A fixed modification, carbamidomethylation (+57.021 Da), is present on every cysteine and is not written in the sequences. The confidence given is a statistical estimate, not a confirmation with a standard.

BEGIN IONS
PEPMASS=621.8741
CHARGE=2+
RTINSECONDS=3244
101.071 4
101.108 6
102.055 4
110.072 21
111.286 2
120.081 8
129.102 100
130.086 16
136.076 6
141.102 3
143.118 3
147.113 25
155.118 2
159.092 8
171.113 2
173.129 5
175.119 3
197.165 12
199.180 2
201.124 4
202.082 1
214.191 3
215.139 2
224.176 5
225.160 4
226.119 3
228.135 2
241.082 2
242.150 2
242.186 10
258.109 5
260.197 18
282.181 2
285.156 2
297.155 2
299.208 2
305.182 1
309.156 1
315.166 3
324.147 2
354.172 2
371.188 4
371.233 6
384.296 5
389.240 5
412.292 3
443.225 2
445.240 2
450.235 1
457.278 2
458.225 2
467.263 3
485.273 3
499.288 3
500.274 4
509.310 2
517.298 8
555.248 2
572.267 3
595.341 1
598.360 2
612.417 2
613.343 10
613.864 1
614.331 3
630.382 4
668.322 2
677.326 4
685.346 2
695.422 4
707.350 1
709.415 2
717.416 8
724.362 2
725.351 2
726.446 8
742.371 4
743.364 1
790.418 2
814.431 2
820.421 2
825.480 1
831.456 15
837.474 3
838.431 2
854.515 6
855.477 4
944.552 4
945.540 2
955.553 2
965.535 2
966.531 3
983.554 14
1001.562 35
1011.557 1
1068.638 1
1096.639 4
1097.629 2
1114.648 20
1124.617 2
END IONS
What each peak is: 147.113 (y1), 260.197 (y2), 389.240 (y3), 517.298 (y4), 630.382 (y5), 717.416 (y6), 831.456 (y7), 1001.562 (y9), 1114.648 (y10), 242.186 (b2), 299.208 (b3), 412.292 (b4), 726.446 (b7), 854.515 (b8), 983.554 (b9), 1096.639 (b10), 129.102 (y1-H2O), 130.086 (y1-NH3), 371.233 (y3-H2O), 499.288 (y4-H2O), 500.274 (y4-NH3), 814.431 (y7-NH3), 1097.629 (y10-NH3), 224.176 (b2-H2O), 225.160 (b2-NH3), 282.181 (b3-NH3), 509.310 (b5-NH3), 965.535 (b9-H2O), 966.531 (b9-NH3), 101.108 (a1), 214.191 (a2), 384.296 (a4), 955.553 (a9), 1068.638 (a10), 143.118 (int. LG-CO), 171.113 (int. LG), 173.129 (int. SL-CO), 201.124 (int. SL), 202.082 (int. NS), 228.135 (int. IN), 242.150 (int. LQ), 258.109 (int. QE), 285.156 (int. GIN), 297.155 (int. INS-H2O), 315.166 (int. INS), 443.225 (int. NSLQ), 458.225 (int. SLQE), 101.071 (imm. Q), 102.055 (imm. E)
Ranking:
1) KLGINSLQELK (secure, 99%)
Chemical formula: C55H99N15O17 | Calculated mass: 1241.7343 Da | Species: Homo sapiens | Neutral mass: 1241.734 Da | Residues whose order the peaks leave open: none

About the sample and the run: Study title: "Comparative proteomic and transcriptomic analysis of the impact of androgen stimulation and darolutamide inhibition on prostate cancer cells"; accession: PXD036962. The sample under study is from Homo sapiens. Recorded for this sample: strain: VCaP; material: prostate cancer cell line. The protease here was trypsin. These are HCD spectra acquired on Q Exactive Plus.